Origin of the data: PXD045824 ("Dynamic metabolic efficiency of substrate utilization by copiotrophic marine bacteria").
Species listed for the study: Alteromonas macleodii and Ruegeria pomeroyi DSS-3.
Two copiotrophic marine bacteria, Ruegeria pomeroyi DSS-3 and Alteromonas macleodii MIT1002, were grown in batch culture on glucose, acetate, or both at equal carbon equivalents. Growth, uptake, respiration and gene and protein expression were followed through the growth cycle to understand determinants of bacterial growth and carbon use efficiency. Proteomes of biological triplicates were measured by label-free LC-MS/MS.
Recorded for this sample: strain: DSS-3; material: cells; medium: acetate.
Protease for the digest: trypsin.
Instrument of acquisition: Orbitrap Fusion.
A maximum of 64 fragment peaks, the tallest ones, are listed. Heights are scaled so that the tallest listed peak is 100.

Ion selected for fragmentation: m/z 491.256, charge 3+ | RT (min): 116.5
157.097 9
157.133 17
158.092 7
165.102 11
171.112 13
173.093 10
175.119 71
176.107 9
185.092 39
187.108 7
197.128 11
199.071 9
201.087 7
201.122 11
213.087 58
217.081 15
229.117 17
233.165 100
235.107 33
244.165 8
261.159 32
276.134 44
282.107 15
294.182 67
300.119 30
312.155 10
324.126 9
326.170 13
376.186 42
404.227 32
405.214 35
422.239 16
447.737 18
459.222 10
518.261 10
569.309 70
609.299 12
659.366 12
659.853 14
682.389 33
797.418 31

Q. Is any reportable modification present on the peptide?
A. No, none to report.

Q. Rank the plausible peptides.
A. FIDTTPDLFQFK
Confidence: high
Next best: none in contention

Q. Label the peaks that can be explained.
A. 185.092 int PD-CO, 199.071 int DT-H2O, 201.122 int ID-CO, 213.087 int PD, 217.081 int DT, 229.117 int ID, 233.165 a2, 261.159 b2, 276.134 int FQ, 294.182 y2, 326.170 int PDL, 376.186 b3, 404.227 y3-H2O, 405.214 y3-NH3, 422.239 y3, 447.737 y7++, 459.222 b4-H2O, 569.309 y4, 682.389 y5, 797.418 y6

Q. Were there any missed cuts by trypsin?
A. None present.